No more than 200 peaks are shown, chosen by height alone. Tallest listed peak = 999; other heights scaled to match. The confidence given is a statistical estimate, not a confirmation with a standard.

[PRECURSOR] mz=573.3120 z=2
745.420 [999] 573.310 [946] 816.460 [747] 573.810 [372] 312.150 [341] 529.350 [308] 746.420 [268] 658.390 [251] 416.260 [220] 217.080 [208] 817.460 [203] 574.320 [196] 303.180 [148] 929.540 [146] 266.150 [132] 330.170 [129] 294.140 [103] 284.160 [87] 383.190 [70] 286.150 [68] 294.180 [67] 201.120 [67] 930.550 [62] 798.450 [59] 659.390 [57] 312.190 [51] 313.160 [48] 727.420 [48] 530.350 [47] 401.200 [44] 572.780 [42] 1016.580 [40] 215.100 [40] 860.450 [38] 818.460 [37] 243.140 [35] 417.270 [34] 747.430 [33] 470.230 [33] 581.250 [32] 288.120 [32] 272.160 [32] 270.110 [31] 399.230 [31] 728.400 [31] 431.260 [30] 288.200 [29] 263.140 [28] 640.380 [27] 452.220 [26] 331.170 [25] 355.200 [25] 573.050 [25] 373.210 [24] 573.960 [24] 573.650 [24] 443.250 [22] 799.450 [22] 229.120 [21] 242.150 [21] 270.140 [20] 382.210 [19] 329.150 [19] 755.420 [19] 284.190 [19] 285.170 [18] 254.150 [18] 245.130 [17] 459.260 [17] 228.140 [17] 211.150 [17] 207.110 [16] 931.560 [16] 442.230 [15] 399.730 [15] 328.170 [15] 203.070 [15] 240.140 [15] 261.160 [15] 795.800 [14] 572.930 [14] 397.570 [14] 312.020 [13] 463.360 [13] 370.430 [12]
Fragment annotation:
* 303.180 = y2 +QR
* 416.260 = y3 +L
* 529.350 = y4 +L
* 658.390 = y5 +E
* 745.420 = y6 +S
* 373.210 = y6^2
* 816.460 = y7 +A
* 929.540 = y8 +L
* 1016.580 = y9 +S
* 217.080 = b2 +ES
* 330.170 = b3 +L
* 401.200 = b4 +A
* 286.150 = y2-NH3
* 399.230 = y3-NH3
* 640.380 = y5-H2O
* 727.420 = y6-H2O
* 728.400 = y6-NH3
* 798.450 = y7-H2O
* 312.150 = b3-H2O
* 383.190 = b4-H2O
* 470.230 = b5-H2O
* 573.310 = parent^2
* 242.150 = int(LQ)
* 254.150 = int(SLA-H2O)
* 270.110 = int(ASE-H2O)
* 272.160 = int(SLA)
* 288.120 = int(ASE)
* 443.250 = int(SELL)
* 331.170 = b3 isotope
* 530.350 = y4 isotope
* 573.810 = parent^2 isotope
* 659.390 = y5 isotope
* 746.420 = y6 isotope
* 747.430 = y6 2nd isotope
* 799.450 = y7-H2O isotope
* 817.460 = y7 isotope
* 818.460 = y7 2nd isotope
* 930.550 = y8 isotope
* 931.560 = y8 2nd isotope
What it could be:
- ESLASELLQR	very high, 99%
Mods: none; Chemical formula: C48H84N14O18; Calculated mass: 1144.6088 Da; Backbone bonds with an ion: 8 of 9; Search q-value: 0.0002; Neutral mass: 1144.609 Da; Termini: one end was not made by the enzyme

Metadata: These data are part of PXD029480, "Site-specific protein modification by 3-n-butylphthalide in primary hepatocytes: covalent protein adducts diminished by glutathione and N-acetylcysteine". Species of origin: Rattus norvegicus. Digestion: trypsin. Mass spectrometer: Q Exactive HF-X.